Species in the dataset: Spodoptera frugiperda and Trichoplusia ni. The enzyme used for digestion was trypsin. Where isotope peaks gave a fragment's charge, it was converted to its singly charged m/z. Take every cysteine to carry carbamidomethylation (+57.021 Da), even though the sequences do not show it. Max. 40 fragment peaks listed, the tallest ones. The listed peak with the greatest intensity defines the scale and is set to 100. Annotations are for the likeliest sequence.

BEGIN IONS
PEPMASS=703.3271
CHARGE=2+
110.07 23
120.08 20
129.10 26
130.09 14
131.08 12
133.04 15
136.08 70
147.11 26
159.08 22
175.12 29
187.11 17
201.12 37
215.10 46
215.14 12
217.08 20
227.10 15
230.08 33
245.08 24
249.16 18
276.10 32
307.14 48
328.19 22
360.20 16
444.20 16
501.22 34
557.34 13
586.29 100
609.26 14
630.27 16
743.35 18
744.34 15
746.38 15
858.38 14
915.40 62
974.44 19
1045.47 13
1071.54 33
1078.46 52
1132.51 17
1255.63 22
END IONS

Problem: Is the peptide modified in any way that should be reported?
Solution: No, none to report.

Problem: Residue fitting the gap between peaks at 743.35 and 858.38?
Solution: A difference of 115.03 is observed; it matches aspartate (D), residue mass 115.03.

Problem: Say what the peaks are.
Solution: 147.11 y1 +K, 307.14 y2 +C, 444.20 y3 +H, 501.22 y4 +G, 630.27 y5 +E, 743.35 y6 +L, 858.38 y7 +D, 915.40 y8 +G, 1078.46 y9 +Y, 215.10 b2 +VD, 328.19 b3 +I, 129.10 y1-18, 130.09 y1-17, 187.11 a2, 110.07 imm. H, 133.04 imm. C(cam), 136.08 imm. Y

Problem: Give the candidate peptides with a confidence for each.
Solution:
1. VDIYGDLEGHCK (prob. 0.99)

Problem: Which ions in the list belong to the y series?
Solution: y1, y2, y3, y4, y5, y6, y7, y8 and y9.